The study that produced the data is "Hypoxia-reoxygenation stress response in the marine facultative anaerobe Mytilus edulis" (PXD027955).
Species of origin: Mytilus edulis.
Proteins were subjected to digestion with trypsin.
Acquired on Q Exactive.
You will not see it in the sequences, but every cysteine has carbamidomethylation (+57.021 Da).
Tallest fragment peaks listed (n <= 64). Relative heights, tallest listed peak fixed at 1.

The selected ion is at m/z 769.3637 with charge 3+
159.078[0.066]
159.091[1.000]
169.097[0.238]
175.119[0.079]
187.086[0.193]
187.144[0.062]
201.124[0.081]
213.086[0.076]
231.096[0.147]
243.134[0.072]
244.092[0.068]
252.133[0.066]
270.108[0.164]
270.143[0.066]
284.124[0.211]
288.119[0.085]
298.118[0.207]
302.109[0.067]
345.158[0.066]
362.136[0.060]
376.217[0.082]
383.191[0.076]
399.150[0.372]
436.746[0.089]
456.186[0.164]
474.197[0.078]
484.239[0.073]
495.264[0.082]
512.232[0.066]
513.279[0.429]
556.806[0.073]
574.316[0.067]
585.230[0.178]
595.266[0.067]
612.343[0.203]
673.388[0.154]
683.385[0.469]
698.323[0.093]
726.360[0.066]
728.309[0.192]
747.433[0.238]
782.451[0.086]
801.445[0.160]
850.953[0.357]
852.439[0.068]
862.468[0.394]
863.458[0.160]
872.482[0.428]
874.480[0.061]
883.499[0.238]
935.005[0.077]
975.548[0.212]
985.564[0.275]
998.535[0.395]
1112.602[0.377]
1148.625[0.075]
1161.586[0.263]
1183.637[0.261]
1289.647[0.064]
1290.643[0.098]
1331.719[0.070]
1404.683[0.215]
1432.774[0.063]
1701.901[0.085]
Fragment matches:
ion	m/z
y3	376.22
y4	513.28
y5	612.34
y6	683.39
y7	782.45
y8	883.50
y9	998.54
y10	1161.59
y11	1289.65
y12	1404.68
b4	474.20
y4-H2O	495.26
b2-H2O	298.12
b4-H2O	456.19
b5-H2O	585.23
b6-H2O	698.32
a3	345.16
int GT	159.08
int TV	201.12
int TE-H2O	213.09
int TE	231.10
int EL	243.13
int DQ	244.09
int GTE-H2O	270.11
int GTE	288.12
Imm-W	159.09
y11+i	1290.64
First choice: [+42.0106]-SWGTELWDQYDTVAVHTQK
Estimated confidence: firm, 99%
PTMs: acetylation on the N-terminus
Share of listed intensity explained: 48%
From protein: FNBP1 (MEDL_18823, A0A8S3R946)
Protein's organism: Mytilus edulis
Measured neutral mass: 2305.069 Da